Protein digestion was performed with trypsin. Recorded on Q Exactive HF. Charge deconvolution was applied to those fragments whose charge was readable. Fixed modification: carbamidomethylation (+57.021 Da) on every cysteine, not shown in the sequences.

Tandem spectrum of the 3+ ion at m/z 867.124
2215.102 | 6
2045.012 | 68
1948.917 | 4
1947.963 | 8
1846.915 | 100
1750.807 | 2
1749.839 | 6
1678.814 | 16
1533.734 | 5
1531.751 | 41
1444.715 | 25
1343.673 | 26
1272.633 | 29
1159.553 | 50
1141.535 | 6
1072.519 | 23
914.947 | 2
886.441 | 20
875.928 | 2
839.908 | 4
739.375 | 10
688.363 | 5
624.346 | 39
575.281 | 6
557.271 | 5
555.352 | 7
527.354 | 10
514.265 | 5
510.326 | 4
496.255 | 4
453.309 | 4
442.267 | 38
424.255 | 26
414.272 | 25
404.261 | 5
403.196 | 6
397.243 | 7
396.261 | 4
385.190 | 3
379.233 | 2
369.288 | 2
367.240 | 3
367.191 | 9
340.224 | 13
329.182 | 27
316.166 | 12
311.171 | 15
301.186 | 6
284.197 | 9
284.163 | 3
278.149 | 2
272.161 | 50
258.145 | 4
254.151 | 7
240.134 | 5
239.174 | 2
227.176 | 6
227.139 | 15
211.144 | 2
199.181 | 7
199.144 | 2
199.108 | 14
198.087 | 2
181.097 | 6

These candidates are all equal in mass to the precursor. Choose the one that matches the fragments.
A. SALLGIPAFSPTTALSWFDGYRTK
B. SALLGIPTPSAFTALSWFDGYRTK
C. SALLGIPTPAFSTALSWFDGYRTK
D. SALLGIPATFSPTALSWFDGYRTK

C = SALLGIPTPAFSTALSWFDGYRTK. For the b and y ions, the match counts are 16 for A, 18 for B, 21 for C and 16 for D.

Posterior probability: 0.99
Ions assigned:
- 181.097: int. PT-18
- 199.108: int. PT
- 199.181: int. LL-28
- 211.144: int. IP
- 227.176: int. LL
- 254.151: b3-18
- 272.161: b3
- 284.163: y4^2+
- 284.197: int. LLG
- 316.166: int. PAF
- 367.240: b4-18
- 403.196: int. PAFS
- 404.261: y3
- 414.272: a5
- 424.255: b5-18
- 442.267: b5
- 514.265: int. PTPAF
- 527.354: a6
- 555.352: b6
- 575.281: int. PAFSTA
- 624.346: y5
- 739.375: y6
- 839.908: y14^2+
- 886.441: y7
- 914.947: y16-18^2+
- 1072.519: y8
- 1141.535: y9-18
- 1159.553: y9
- 1272.633: y10
- 1343.673: y11
- 1444.715: y12
- 1531.751: y13
- 1678.814: y14
- 1749.839: y15
- 1846.915: y16
- 1947.963: y17
- 2045.012: y18
- 2215.102: y20